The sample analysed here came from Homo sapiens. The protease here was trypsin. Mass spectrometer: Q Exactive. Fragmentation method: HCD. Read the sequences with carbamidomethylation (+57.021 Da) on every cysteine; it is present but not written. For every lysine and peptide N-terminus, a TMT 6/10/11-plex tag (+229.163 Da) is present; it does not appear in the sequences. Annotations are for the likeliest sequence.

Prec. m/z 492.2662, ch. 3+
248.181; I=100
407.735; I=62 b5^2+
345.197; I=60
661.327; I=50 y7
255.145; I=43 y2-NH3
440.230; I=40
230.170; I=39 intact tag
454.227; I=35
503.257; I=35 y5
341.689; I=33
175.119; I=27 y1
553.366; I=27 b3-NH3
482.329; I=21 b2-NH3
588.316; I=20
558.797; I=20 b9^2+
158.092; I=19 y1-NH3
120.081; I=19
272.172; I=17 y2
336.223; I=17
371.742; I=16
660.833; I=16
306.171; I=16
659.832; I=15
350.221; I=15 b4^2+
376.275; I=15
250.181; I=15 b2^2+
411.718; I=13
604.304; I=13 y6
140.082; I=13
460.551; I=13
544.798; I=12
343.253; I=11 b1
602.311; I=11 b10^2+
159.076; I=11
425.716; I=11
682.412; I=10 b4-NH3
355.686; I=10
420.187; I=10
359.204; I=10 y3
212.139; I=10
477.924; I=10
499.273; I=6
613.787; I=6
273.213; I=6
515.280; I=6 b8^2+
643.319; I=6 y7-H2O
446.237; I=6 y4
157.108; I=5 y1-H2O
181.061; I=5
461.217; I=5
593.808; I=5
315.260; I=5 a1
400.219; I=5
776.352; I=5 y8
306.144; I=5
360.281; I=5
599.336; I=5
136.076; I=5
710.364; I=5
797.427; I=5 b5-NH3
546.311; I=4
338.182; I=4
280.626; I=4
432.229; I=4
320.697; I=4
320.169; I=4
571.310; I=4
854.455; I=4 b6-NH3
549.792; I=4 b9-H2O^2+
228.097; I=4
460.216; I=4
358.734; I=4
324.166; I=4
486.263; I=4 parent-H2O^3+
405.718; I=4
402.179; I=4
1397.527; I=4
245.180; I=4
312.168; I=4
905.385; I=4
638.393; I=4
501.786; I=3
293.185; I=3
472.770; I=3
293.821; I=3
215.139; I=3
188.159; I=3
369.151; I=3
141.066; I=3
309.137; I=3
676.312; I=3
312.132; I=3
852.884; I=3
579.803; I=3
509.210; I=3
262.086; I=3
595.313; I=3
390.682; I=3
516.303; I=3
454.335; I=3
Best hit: IRAEN(deam)GTGSSPR (0.99)
Matched intensity: 41%
From protein: Exosome complex component RRP46 (EXOSC5, Q9NQT4)
Position in protein: 11-22
Protein's organism: Homo sapiens
Observed mass: 1473.777 Da
Stretches of unproven order: A3-E4